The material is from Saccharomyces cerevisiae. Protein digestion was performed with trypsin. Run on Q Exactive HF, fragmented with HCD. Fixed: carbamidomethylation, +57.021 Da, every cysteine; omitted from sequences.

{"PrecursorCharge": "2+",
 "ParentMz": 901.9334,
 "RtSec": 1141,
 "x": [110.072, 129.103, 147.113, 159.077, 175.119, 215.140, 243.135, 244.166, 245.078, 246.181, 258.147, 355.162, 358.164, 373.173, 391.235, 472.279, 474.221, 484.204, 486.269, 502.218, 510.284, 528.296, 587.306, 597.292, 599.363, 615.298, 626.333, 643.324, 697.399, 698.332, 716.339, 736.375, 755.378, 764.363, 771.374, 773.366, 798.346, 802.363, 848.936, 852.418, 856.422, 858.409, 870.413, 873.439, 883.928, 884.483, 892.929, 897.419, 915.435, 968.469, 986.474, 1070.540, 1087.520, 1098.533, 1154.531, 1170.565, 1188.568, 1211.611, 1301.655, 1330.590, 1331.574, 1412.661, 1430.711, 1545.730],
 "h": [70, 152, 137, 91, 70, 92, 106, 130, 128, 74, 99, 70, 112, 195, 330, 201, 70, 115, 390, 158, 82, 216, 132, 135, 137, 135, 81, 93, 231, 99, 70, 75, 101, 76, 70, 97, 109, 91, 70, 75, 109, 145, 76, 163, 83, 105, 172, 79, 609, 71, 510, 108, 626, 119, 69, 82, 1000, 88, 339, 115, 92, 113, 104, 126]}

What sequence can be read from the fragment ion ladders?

Precursor m/z = 901.9334, charge = 2+, neutral mass = 1801.852 Da.

y ladder, read from the C-terminal end, beginning with water plus a proton (19.018):
y1 147.113: +128.095 = K
y3 391.235: +244.122 = a gap that could be F + P, or L/I + M
y4 528.296: +137.061 = H
y5 643.324: +115.028 = D
y6 771.374: +128.050 = Q
y7 858.409: +87.035 = S
y8 915.435: +57.026 = G
y9 986.474: +71.039 = A
y10 1087.520: +101.046 = T
y11 1188.568: +101.048 = T
y12 1301.655: +113.087 = L/I
y13 1430.711: +129.056 = E
y14 1545.730: +115.019 = D
Subtracting the last y ion from MH+: 257.13 = a gap that could be A + W, or E + K, or R + T

b series, reading in from the N-terminus, initial value a proton (1.007):
b2 159.077: +158.070 = a gap that could be A + S, or G + T
b3 258.147: +99.070 = V
b4 373.173: +115.026 = D
b5 502.218: +129.045 = E
b6 615.298: +113.080 = L/I
b7 716.339: +101.041 = T

So far the sequence reads [gap 158.070]VDELTTAGSQDH[gap 244.122]K, with masses in place of the unread parts. Each L may be isoleucine.

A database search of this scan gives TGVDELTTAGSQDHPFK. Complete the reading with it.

TG weighs 158.069, for the gap of 158.070.
PF weighs 244.121, for the gap of 244.122.
The peptide's calculated mass is 1801.848 Da.

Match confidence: 0.99
Explained peaks:
m/z 110.072: immonium H
m/z 129.103: y1-H2O
m/z 147.113: y1
m/z 159.077: b2
m/z 215.140: LT internal
m/z 243.135: EL internal
m/z 245.078: DE internal
m/z 258.147: b3
m/z 355.162: b4-H2O
m/z 358.164: DEL internal
m/z 373.173: b4
m/z 391.235: y3
m/z 474.221: a5
m/z 484.204: b5-H2O
m/z 502.218: b5
m/z 510.284: y4-H2O
m/z 528.296: y4
m/z 587.306: a6
m/z 597.292: b6-H2O
m/z 615.298: b6
m/z 643.324: y5
m/z 698.332: b7-H2O
m/z 716.339: b7
m/z 764.363: y14-H2O++
m/z 771.374: y6
m/z 773.366: y14++
m/z 858.409: y7
m/z 870.413: b9-H2O
m/z 892.929: prec-H2O++
m/z 897.419: y8-H2O
m/z 915.435: y8
m/z 968.469: y9-H2O
m/z 986.474: y9
m/z 1087.520: y10
m/z 1170.565: y11-H2O
m/z 1188.568: y11
m/z 1301.655: y12
m/z 1430.711: y13
m/z 1545.730: y14